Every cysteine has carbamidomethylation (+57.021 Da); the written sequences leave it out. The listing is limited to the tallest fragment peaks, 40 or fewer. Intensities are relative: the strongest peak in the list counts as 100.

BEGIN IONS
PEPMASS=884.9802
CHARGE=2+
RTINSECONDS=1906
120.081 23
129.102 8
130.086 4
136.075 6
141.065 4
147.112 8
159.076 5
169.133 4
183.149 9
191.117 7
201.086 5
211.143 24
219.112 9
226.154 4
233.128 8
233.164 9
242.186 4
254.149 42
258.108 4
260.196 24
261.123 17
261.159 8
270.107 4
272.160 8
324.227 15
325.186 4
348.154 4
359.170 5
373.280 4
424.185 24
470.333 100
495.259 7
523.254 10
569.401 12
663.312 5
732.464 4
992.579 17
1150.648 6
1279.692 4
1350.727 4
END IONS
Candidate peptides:
1. GTLFAEGTPYYVPLLK | 99%
Molecular formula: C86H129N17O23
Calculated monoisotopic mass: 1767.9447 Da
Mass error: +0.6 ppm
Explained intensity: 93%
Cleavages seen: 12 of 15
Source protein: LL-diaminopimelate aminotransferase (dapC, Q1Q3U7)
Protein's organism: Kuenenia stuttgartiensis
Residues whose order the peaks leave open: G1-T2, G7-T8, P9-Y10
Ion assignments: 120.081 imm. F, 129.102 y1-H2O, 130.086 y1-NH3, 136.075 imm. Y, 141.065 b2-H2O, 147.112 y1, 159.076 b2, 183.149 int. PL-CO, 191.117 int. FA-CO, 201.086 int. AE, 211.143 int. PL, 219.112 int. FA, 233.128 int. PY-CO, 233.164 int. LF-CO, 242.186 y2-H2O, 254.149 b3-H2O, 258.108 int. AEG, 260.196 y2, 261.123 int. PY, 261.159 int. LF, 272.160 b3, 324.227 int. PLL, 348.154 int. FAE, 373.280 y3, 424.185 int. PYY, 470.333 y4, 523.254 int. PYYV, 569.401 y5, 732.464 y6, 992.579 y8, 1150.648 y10, 1279.692 y11, 1350.727 y12

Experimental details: Species in the dataset: Candidatus Kuenenia stuttgartensis and Candidatus Brocadia sapporoensis. Sample conditions: material: enrichment culture biomass. Protease used: trypsin. Acquisition details: instrument Q Exactive, fragmentation HCD.